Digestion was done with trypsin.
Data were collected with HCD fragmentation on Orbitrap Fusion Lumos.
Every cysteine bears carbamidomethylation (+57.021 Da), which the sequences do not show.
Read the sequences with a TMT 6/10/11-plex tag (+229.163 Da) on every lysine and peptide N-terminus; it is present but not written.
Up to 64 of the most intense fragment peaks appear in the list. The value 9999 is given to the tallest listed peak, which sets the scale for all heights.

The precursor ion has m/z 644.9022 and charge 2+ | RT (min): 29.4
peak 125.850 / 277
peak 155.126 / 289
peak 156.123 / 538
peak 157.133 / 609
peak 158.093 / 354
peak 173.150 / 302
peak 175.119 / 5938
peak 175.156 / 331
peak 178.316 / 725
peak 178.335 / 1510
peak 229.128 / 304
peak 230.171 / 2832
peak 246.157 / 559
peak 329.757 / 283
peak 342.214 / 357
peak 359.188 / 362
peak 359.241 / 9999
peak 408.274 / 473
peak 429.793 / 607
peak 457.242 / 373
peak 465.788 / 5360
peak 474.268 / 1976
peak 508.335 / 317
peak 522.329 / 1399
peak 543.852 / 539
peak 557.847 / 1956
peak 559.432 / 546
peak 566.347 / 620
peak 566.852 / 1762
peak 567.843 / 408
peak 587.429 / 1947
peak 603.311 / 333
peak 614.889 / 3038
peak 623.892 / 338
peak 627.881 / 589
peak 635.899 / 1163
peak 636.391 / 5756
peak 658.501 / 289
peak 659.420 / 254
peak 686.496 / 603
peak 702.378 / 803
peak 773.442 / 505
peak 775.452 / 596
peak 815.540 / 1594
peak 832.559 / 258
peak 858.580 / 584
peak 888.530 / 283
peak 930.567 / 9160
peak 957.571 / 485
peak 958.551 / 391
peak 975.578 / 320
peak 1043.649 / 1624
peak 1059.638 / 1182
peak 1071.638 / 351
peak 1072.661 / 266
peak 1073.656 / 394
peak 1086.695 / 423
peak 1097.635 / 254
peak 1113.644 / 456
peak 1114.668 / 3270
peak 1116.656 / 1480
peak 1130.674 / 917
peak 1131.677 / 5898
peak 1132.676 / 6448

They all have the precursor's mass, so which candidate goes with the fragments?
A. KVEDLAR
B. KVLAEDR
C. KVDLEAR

Option A. The matched b and y ions number 14 for A, 7 for B and 10 for C.

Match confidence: 0.99
Explained peaks:
- 158.09: y1-NH3+
- 175.12: y1+
- 229.13: y2-NH3+
- 230.17: whole tag
- 246.16: y2+
- 342.21: y3-NH3+
- 359.24: y3+
- 457.24: y4-NH3+
- 465.79: b4++
- 474.27: y4+
- 522.33: b5++
- 557.85: b6++
- 559.43: a1+
- 587.43: b1+
- 603.31: y5+
- 635.90: precursor-H2O++
- 636.39: precursor-NH3++
- 658.50: a2+
- 686.50: b2+
- 702.38: y6+
- 815.54: b3+
- 930.57: b4+
- 1043.65: b5+